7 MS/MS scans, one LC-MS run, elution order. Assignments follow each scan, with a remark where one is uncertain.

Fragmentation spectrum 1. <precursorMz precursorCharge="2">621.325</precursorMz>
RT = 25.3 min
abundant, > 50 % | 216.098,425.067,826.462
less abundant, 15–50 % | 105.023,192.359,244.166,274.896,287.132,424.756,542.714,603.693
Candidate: SQAEPSGIVEPK
P(correct): 90%
Could also be: nothing close
Marked peaks: [(216.098, "b2+"), (244.166, "y2+"), (287.132, "b3+"), (826.462, "y8+")]

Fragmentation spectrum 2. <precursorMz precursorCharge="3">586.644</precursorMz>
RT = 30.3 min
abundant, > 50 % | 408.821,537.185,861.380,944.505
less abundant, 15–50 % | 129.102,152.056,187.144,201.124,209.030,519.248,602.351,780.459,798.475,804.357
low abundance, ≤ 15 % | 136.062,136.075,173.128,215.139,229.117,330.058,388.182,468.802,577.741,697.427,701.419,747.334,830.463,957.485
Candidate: KINVELTVGGGGNSQER
P(correct): 90%
Could also be: nothing close
Marked peaks: [(519.248, "y4+"), (697.427, "b6+"), (747.334, "y7+"), (780.459, "b7-H2O+"), (798.475, "b7+"), (804.357, "y8+"), (861.380, "y9+")]

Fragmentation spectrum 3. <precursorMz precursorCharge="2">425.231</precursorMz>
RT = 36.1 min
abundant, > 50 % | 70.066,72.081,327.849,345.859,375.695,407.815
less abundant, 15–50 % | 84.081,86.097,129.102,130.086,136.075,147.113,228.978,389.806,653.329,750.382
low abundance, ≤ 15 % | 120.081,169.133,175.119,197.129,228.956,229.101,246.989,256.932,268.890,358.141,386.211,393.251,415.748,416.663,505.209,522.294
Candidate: VPMEFVK
P(correct): 99%
Could also be: nothing close
Marked peaks: [(70.066, "immonium P"), (72.081, "immonium V"), (84.081, "immonium K-NH3"), (120.081, "immonium F"), (129.102, "y1-H2O+"), (130.086, "y1-NH3+"), (147.113, "y1+"), (169.133, "a2+"), (197.129, "b2+"), (229.101, "PM internal"), (358.141, "PME internal"), (375.695, "y6++"), (393.251, "y3+"), (505.209, "PMEF internal"), (522.294, "y4+"), (653.329, "y5+"), (750.382, "y6+")]

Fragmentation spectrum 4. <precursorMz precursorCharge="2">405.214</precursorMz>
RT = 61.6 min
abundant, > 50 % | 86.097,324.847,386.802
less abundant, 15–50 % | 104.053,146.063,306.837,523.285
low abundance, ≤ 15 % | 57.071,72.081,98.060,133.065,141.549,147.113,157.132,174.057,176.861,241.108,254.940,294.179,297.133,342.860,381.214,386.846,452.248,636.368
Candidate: (ac)-MLAASFK
P(correct): 99%
Could also be: nothing close
Marked peaks: [(86.097, "immonium L/I"), (104.053, "immonium M"), (146.063, "a1+"), (147.113, "y1+"), (174.057, "b1+"), (294.179, "y2+"), (381.214, "y3+"), (452.248, "y4+"), (523.285, "y5+"), (636.368, "y6+")]

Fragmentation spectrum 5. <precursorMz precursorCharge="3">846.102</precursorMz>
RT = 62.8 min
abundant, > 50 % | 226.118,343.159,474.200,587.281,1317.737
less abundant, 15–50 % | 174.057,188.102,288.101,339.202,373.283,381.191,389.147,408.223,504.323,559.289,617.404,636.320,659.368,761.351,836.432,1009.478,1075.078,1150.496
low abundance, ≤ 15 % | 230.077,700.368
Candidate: (ac)-MNTPQISLYEPGTILTVGSHHAK
P(correct): 90%
Could also be: nothing close
Marked peaks: [(174.057, "b1+"), (288.101, "b2+"), (339.202, "PQI internal"), (389.147, "b3+"), (636.320, "y6+"), (659.368, "y13++"), (836.432, "y8+"), (1317.737, "y13+")]

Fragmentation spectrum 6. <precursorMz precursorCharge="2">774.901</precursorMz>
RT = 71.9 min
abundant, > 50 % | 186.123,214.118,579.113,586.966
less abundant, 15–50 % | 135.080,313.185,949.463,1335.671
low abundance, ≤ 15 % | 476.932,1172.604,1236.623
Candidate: NVVSSIDEIM(ox)QGIK
P(correct): 60%
Could also be: nothing close
Marked peaks: [(186.123, "a2+"), (214.118, "b2+"), (313.185, "b3+"), (949.463, "y8+"), (1172.604, "y11-CH4SO+"), (1236.623, "y11+"), (1335.671, "y12+")]

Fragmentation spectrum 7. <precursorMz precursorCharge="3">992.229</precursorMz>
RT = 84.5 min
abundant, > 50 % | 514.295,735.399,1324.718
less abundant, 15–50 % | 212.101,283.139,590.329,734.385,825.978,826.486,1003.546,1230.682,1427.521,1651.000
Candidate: APNEPLLPPLPGQPPLINIGLVGYPNVGK
P(correct): 90%
Could also be: nothing close
Marked peaks: [(212.101, "PN internal"), (283.139, "b3+"), (514.295, "y5+"), (590.329, "PPLPGQ internal"), (734.385, "y7+"), (735.399, "b7+"), (825.978, "y16++"), (826.486, "y16++ M+1"), (1003.546, "y10+"), (1230.682, "y12+"), (1324.718, "b13+")]

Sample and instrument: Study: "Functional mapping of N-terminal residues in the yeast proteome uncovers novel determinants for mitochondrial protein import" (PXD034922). Biological source: Saccharomyces cerevisiae. Sample details: strain: BY4741; material: cells; genotype: MAK3-protein A tagged; treatment: bait Mak3p (NatC); extract: IgG affinity purification of translating ribosomes (sel-TRAP). Cleavage enzyme: trypsin. How were the spectra acquired? On Q Exactive, using HCD.